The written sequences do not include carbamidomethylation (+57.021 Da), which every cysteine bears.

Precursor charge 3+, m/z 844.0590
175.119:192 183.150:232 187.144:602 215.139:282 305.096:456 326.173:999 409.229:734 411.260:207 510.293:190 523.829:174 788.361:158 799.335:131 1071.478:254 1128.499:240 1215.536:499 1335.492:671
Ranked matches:
- ITPLDIAWM[+15.9949]EESGPEGSEYPHR | high
Calculated monoisotopic mass: 2529.1482 Da; Error: +2.8 ppm; Intensity explained: 52%; Backbone bonds with an ion: 7 of 21; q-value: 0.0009; Protein: Clustered mitochondria protein homolog (CLU1, A0A8S8ZTN5); Organism: Sordaria macrospora; Observed mass: 2529.155 Da; Residues the ladder does not order: I1-T2, P3-E11, P14-G16, S17-Y19, P20-H21
Annotated peaks: 175.119 y1; 187.144 a2; 215.139 b2; 409.229 y3; 510.293 internal PLDIA; 788.361 y6; 1071.478 y9; 1128.499 y10; 1215.536 y11

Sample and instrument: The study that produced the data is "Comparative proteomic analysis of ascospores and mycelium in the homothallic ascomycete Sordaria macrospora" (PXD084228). The analysed material came from Sordaria macrospora. Sample details: genotype: wild type; medium: SWG medium. Digested with trypsin. Acquisition details: instrument Q Exactive HF, fragmentation HCD.